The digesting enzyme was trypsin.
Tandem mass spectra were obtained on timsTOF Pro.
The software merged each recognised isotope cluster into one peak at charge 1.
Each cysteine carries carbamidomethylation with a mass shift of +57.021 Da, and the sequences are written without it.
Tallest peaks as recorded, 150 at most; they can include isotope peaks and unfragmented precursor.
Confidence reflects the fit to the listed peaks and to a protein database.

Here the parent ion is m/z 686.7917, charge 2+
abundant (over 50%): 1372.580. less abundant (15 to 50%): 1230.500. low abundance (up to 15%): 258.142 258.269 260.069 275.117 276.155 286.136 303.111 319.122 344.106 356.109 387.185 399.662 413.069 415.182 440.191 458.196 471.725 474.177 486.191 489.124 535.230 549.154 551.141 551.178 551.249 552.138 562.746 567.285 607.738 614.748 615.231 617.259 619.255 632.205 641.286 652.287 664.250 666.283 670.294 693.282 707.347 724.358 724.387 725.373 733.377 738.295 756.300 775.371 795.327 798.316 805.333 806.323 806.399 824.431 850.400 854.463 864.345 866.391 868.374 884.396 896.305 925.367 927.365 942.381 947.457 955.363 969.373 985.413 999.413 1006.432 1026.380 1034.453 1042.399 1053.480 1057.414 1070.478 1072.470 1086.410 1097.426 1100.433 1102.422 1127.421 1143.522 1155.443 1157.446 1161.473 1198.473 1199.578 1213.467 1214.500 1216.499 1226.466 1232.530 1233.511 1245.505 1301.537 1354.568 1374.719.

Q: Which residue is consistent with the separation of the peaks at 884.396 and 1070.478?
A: With a residue mass of 186.079, tryptophan (W) matches the gap of 186.082.

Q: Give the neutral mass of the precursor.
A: A neutral mass of 1371.569 Da follows from (m/z − 1.00728) × 2.

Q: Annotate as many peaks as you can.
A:
276.155 → y2
724.358 → y5
884.396 → y6
1070.478 → y7
1230.500 → y8
1301.537 → y9
303.111 → b3
1097.426 → b8
1226.466 → b9
258.142 → y2-H2O
387.185 → y3-H2O
866.391 → y6-H2O
1213.467 → y8-NH3
275.117 → a3
1198.473 → a9
1372.580 → precursor
666.283 → internal-WCRY

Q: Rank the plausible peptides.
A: AACWCRYEEK [confident]